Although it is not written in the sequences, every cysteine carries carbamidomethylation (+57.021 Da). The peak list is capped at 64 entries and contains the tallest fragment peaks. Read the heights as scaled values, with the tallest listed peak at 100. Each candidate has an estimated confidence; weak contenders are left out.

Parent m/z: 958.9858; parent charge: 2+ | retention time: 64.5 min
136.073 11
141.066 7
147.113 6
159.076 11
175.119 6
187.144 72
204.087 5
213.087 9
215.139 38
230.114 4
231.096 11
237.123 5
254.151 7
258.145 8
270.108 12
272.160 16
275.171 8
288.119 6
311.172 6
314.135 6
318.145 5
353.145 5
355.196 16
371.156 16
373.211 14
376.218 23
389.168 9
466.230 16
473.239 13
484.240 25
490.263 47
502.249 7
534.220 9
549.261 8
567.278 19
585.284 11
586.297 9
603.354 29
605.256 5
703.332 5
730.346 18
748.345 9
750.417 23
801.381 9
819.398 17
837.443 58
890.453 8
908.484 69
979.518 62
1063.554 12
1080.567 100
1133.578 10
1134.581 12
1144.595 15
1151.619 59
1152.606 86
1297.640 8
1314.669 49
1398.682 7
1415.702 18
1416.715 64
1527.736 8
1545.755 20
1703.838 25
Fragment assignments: 147.113 = y1, 275.171 = y2, 376.218 = y3, 490.263 = y4, 603.354 = y5, 750.417 = y6, 837.443 = y7, 908.484 = y8, 979.518 = y9, 1080.567 = y10, 1151.619 = y11, 1314.669 = y12, 1415.702 = y13, 215.139 = b2, 272.160 = b3, 373.211 = b4, 502.249 = b5, 258.145 = y2-NH3, 473.239 = y4-NH3, 1063.554 = y10-NH3, 1133.578 = y11-H2O, 1134.581 = y11-NH3, 1297.640 = y12-NH3, 1398.682 = y13-NH3, 1527.736 = y14-NH3, 254.151 = b3-H2O, 355.196 = b4-H2O, 484.240 = b5-H2O, 585.284 = b6-H2O, 748.345 = b7-H2O, 819.398 = b8-H2O, 187.144 = a2, 141.066 = int(GT-H2O), 159.076 = int(GT), 213.087 = int(TE-H2O), 230.114 = int(TQ), 231.096 = int(TE), 270.108 = int(GTE-H2O), 288.119 = int(GTE), 389.168 = int(GTET), 136.073 = Y immonium
Likeliest peptide: TLGTETYATAASFLNTQK, probability 99%
Modifications: none; Elemental formula: C84H133N21O30; Calculated monoisotopic mass: 1915.9527 Da; Bonds covered: 16 of 17; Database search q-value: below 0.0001; From protein: CAP20 protein (SMACR_08248, A0A8S8ZSI2); Location: 161-178; Organism: Sordaria macrospora; Precursor neutral mass: 1915.957 Da; Termini: one end was not made by the enzyme; Order not shown by the fragments: T1-L2

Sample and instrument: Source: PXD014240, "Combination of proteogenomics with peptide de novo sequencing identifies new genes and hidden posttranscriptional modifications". Species sampled: Sordaria macrospora. The protein sample was treated with trypsin for digestion.